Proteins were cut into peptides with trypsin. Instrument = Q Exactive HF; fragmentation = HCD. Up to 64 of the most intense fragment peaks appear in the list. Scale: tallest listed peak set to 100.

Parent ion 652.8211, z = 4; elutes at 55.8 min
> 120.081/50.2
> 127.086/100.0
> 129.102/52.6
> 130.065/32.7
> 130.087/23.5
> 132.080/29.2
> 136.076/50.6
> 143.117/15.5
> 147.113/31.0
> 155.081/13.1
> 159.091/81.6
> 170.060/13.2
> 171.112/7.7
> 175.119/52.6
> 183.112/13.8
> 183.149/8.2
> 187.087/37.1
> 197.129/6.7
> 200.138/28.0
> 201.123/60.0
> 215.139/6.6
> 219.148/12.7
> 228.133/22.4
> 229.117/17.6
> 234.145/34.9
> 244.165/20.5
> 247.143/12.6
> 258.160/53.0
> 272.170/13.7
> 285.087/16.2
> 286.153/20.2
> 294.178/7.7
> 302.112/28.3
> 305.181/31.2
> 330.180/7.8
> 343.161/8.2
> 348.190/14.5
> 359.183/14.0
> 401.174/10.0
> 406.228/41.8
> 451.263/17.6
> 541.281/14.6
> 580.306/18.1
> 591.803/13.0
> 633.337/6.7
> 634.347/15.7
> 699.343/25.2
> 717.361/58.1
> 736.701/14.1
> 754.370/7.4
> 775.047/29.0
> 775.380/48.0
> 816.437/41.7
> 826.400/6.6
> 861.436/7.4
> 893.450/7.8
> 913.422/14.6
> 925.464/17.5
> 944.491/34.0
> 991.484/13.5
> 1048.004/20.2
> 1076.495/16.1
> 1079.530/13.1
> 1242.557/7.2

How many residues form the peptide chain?
Residues: 21.

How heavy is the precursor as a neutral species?
M = (m/z − 1.00728) × 4 = 2607.255 Da.

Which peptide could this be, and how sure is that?
VWDLNMEGRPVETHQVHEYLR
Estimated probability: 99%

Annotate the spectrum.
175.119 is y1, 451.263 is y3, 580.306 is y4, 717.361 is y5, 359.183 is y5^2, 816.437 is y6, 944.491 is y7, 541.281 is y8^2, 591.803 is y9^2, 925.464 is y15^2, 1048.004 is y17^2, 736.701 is y18^3, 775.047 is y19^3, 286.153 is b2, 699.343 is y5-18, 258.160 is a2, 343.161 is internal DLN, 136.076 is imm. Y, 159.091 is imm. W, 775.380 is y19^3 M+1